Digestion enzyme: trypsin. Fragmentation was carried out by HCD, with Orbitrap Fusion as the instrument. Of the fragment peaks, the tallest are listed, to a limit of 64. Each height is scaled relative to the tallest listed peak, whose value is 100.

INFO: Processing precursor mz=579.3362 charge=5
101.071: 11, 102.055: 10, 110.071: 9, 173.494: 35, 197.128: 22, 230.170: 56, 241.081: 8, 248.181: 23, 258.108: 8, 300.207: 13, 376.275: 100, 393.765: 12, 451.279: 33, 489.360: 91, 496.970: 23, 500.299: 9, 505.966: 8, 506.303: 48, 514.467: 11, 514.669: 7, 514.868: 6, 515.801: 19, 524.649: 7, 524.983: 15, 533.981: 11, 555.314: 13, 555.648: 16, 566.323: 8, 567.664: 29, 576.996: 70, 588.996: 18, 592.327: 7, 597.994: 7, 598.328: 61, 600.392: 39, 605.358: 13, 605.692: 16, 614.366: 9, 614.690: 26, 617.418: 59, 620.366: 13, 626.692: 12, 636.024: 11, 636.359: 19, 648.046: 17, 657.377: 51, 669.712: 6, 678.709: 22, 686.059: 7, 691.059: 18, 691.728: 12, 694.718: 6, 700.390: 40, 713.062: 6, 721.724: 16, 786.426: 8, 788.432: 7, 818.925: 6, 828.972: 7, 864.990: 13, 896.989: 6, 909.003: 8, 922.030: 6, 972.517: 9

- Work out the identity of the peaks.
  y1: 376.275
y2: 489.360
b9^3: 598.328
y3: 617.418
tag ion: 230.170
b7^3: 506.303
y3-NH3: 600.392
b4^2: 451.279
b11^3: 678.709
b5^2: 515.801
b10^3+i: 636.359
b12^3: 721.724
b8^3+i: 555.648
b8^3: 555.314
b3^2: 393.765
imm(Q): 101.071
b10^3: 636.024
imm(E): 102.055
internal QE: 258.108
b9^2: 896.989

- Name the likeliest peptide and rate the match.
  (tmt)-AQK(tmt)DEEK(tmt)M(ox)EIQEIQLK(tmt)
Probability: 0.99

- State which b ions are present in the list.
  b3, b4, b5, b7, b8, b9, b10, b11 and b12.

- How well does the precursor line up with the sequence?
  Calculated m/z 579.3363 implies an error of -0.1 ppm.

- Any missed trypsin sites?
  n = 2; after K3 and K7.

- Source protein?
  Tropomyosin alpha-1 chain (TPM1, P42639), residues 134 to 149; the same sequence is also encoded elsewhere (other genes: 7).